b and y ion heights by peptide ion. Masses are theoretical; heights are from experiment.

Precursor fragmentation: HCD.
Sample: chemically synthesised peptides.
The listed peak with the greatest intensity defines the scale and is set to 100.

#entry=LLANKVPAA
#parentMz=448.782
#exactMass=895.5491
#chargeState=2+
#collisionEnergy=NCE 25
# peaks
161.092 / 2 y2, 227.175 / 56 b2, 258.145 / 36 y3, 298.213 / 6 b3, 335.698 / 2 y7++
357.213 / 6 y4, 368.739 / 6 b7++, 392.240 / 10 y8++, 404.258 / 4 b8++, 412.255 / 2 b4
485.308 / 5 y5, 540.350 / 5 b5, 599.351 / 17 y6, 639.419 / 31 b6, 670.388 / 100 y7
783.472 / 12 y8, 807.509 / 6 b8
END

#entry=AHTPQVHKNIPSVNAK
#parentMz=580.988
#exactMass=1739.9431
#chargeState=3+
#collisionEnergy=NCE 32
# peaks
147.113 / 16 y1, 209.103 / 100 b2, 218.150 / 12 y2, 310.151 / 40 b3, 332.193 / 12 y3
431.261 / 4 y4, 450.246 / 3 b8++, 485.788 / 10 y9++, 518.293 / 7 y5, 554.317 / 9 y10++
615.346 / 72 y6, 634.331 / 3 b6, 716.407 / 62 y13++, 728.430 / 10 y7, 762.408 / 3 b14++
766.931 / 48 y14++, 842.473 / 25 y8, 970.568 / 18 y9, 1107.627 / 12 y10
END

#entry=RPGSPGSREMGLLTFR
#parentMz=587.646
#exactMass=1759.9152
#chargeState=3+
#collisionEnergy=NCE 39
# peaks
175.119 / 100 y1, 322.187 / 11 y2, 398.215 / 38 b4, 423.235 / 19 y3, 462.736 / 7 b9++
536.319 / 30 y4, 552.289 / 16 b6, 556.767 / 21 b11++, 613.309 / 38 b12++, 639.321 / 13 b7
649.403 / 9 y5, 669.851 / 17 b13++, 682.361 / 31 y12++, 706.425 / 46 y6, 720.375 / 18 b14++
725.877 / 9 y13++, 754.388 / 31 y14++, 802.914 / 94 y15++, 837.465 / 29 y7, 966.508 / 21 y8
END

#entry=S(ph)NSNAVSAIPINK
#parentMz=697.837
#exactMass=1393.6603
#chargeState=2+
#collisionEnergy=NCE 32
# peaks
147.113 / 3 y1, 261.156 / 23 y2, 282.049 / 3 b2, 369.081 / 1 b3, 374.240 / 3 y3
471.293 / 100 y4, 554.161 / 6 b5, 584.377 / 7 y5, 655.414 / 5 y6, 742.446 / 29 y7
841.514 / 15 y8, 912.551 / 7 y9, 1026.594 / 5 y10, 1113.626 / 2 y11
END

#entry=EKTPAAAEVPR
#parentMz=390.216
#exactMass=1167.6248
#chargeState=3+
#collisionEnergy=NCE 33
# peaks
136.589 / 8 y2++, 175.119 / 52 y1, 186.124 / 3 y3++, 258.145 / 12 b2, 272.172 / 86 y2
286.164 / 2 y5++, 359.193 / 8 b3, 371.240 / 85 y3, 456.245 / 7 b4, 500.283 / 100 y4
527.282 / 9 b5, 571.320 / 71 y5, 598.320 / 9 b6, 642.357 / 32 y6, 669.357 / 3 b7
713.394 / 3 y7, 798.399 / 2 b8
END

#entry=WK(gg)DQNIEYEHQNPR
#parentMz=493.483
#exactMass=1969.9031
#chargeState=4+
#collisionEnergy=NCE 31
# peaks
175.119 / 10 y1, 272.172 / 25 y2, 272.629 / 5 b3++, 326.170 / 58 y5++, 386.215 / 23 y3
390.691 / 20 y6++, 393.680 / 6 b5++, 429.224 / 12 b2, 472.223 / 69 y7++, 514.273 / 43 y4
536.744 / 100 y8++, 544.251 / 10 b3, 593.286 / 32 y9++, 650.307 / 13 y10++, 651.332 / 38 y5
672.310 / 11 b4, 780.375 / 14 y6, 786.353 / 31 b5, 943.438 / 10 y7
END

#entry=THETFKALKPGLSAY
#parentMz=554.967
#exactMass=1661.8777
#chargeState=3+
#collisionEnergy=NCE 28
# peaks
182.081 / 100 y1, 239.114 / 53 b2, 253.118 / 29 y2, 340.150 / 3 y3, 368.156 / 17 b3
372.687 / 3 b6++, 408.206 / 10 b7++, 464.748 / 10 b8++, 469.204 / 8 b4, 524.313 / 3 y10++
528.795 / 8 b9++, 605.833 / 2 b11++, 607.309 / 15 y6, 616.273 / 12 b5, 648.372 / 7 y12++
662.375 / 14 b12++, 705.891 / 24 b13++, 712.893 / 22 y13++, 735.404 / 8 y7, 741.409 / 53 b14++
744.367 / 7 b6, 781.422 / 3 y14++, 815.405 / 3 b7, 848.488 / 8 y8, 919.525 / 12 y9
928.489 / 8 b8
END

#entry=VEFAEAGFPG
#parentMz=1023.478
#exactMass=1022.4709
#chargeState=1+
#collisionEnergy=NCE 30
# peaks
173.092 / 100 y2, 229.118 / 74 b2, 320.160 / 25 y3, 376.187 / 84 b3, 377.182 / 28 y4
447.224 / 39 b4, 448.219 / 24 y5, 576.266 / 32 b5, 577.262 / 15 y6, 647.304 / 21 b6
704.325 / 69 b7, 851.393 / 17 b8
END